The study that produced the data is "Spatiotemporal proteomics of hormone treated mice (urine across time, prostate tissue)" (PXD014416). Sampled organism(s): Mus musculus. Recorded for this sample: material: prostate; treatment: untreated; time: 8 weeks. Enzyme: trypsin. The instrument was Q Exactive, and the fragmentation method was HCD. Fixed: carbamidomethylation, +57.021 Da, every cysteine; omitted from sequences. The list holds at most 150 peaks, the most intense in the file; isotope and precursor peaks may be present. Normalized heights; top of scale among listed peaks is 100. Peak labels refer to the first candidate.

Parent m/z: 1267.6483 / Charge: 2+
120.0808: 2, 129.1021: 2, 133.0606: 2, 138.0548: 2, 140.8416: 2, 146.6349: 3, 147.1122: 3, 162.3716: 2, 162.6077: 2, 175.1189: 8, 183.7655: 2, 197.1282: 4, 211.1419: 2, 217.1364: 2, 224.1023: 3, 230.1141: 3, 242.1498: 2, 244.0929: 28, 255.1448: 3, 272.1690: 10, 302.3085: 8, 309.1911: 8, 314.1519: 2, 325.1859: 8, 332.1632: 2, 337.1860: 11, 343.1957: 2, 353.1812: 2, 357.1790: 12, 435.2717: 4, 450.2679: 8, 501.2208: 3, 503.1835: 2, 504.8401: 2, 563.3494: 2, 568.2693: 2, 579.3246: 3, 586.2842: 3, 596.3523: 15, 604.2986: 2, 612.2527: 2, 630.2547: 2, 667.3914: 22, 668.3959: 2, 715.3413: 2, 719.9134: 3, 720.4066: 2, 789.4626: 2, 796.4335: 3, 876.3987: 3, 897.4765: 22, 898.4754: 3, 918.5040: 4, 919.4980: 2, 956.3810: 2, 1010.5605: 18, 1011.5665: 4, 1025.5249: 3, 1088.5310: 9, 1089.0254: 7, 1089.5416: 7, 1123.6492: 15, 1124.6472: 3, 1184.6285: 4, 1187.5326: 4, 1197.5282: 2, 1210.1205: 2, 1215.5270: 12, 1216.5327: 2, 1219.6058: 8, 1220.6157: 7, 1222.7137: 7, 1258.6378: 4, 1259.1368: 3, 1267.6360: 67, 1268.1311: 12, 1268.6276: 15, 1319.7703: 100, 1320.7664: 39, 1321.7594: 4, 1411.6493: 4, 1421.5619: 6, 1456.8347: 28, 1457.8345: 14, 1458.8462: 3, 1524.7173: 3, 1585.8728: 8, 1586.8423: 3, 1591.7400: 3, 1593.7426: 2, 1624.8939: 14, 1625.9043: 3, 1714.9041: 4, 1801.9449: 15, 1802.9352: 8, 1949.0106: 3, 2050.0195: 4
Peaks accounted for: 120.0808 imm. F, 175.1189 y1, 197.1282 int. PV, 211.1419 int. PL, 230.1141 int. QT, 242.1498 int. QL, 244.0929 b2, 255.1448 y2-NH3, 272.1690 y2, 325.1859 int. PLN, 343.1957 int. LQT, 357.1790 b3, 568.2693 b5-H2O, 579.3246 y5-NH3, 586.2842 b5, 596.3523 y5, 667.3914 y6, 668.3959 y6 iso1, 715.3413 b6-H2O, 719.9134 y13-H2O^2, 796.4335 y7, 897.4765 y8, 898.4754 y8 iso1, 1010.5605 y9, 1011.5665 y9 iso1, 1025.5249 y18^2, 1123.6492 y10, 1124.6472 y10 iso1, 1187.5326 a10, 1197.5282 b10-H2O, 1210.1205 y21^2, 1215.5270 b10, 1216.5327 b10 iso1, 1222.7137 y11, 1258.6378 precursor-H2O^2, 1259.1368 precursor-H2O^2 iso1, 1319.7703 y12, 1320.7664 y12 iso1, 1321.7594 y12 iso2, 1411.6493 b12, 1456.8347 y13, 1457.8345 y13 iso1, 1458.8462 y13 iso2, 1524.7173 b13, 1585.8728 y14, 1714.9041 y15, 1801.9449 y16, 1802.9352 y16 iso1, 1949.0106 y17
Top candidate: DQLQTFSEEHPVLLTEAPLNPR, probability 0.99
Modified residues: none | Formula: C112H176N30O37 | Bond coverage: 19 of 21 | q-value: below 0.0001 | Precursor neutral mass: 2533.282 Da | Residues whose order the peaks leave open: P18-N20